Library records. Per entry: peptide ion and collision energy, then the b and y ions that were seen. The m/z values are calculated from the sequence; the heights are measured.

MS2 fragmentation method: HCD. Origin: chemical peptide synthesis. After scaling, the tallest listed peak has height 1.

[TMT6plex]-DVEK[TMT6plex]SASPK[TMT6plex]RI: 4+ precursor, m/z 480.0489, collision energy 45
132.102 [0.04] [y1]
288.203 [0.10] [y2]
345.197 [1.00] [b1]
371.760 [0.08] [y4²⁺]
415.276 [0.06] [y5²⁺]
444.266 [0.66] [b2]
448.962 [0.12] [y8³⁺]
450.795 [0.06] [y6²⁺]
465.787 [0.75] [b4²⁺]
491.977 [0.04] [y9³⁺]
494.311 [0.10] [y7²⁺]
509.303 [0.60] [b5²⁺]
524.999 [0.26] [y10³⁺]
543.997 [0.48] [b9³⁺]
544.821 [0.40] [b6²⁺]
573.308 [0.30] [b3]
636.864 [0.02] [b8²⁺]
742.514 [0.04] [y4]
829.546 [0.03] [y5]
900.583 [0.02] [y6]

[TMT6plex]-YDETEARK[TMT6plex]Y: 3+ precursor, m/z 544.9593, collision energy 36
182.081 [0.12] [y1]
383.742 [1.00] [y4²⁺]
393.234 [0.12] [b1]
498.787 [0.27] [y6²⁺]
508.260 [0.50] [b2]
539.339 [0.31] [y2]
547.769 [0.08] [b7²⁺]
563.309 [0.38] [y7²⁺]
620.822 [0.15] [y8²⁺]
637.303 [0.42] [b3]
867.393 [0.54] [b5]
938.430 [0.04] [b6]

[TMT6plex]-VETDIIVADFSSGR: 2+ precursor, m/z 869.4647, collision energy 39
175.119 [0.18] [y1]
232.140 [0.06] [y2]
319.172 [0.06] [y3]
329.239 [0.31] [b1]
406.204 [0.07] [y4]
458.281 [0.27] [b2]
553.273 [1.00] [y5]
559.329 [0.06] [b3]
668.300 [0.05] [y6]
674.356 [0.70] [b4]
739.337 [0.06] [y7]
787.440 [0.36] [b5]
838.405 [0.07] [y8]
900.524 [0.24] [b6]
951.489 [0.07] [y9]
999.592 [0.07] [b7]
1064.573 [0.15] [y10]
1070.630 [0.02] [b8]
1179.600 [0.04] [y11]
1185.656 [0.09] [b9]
1280.648 [0.05] [y12]
1409.691 [0.06] [y13]
1563.810 [0.02] [b13]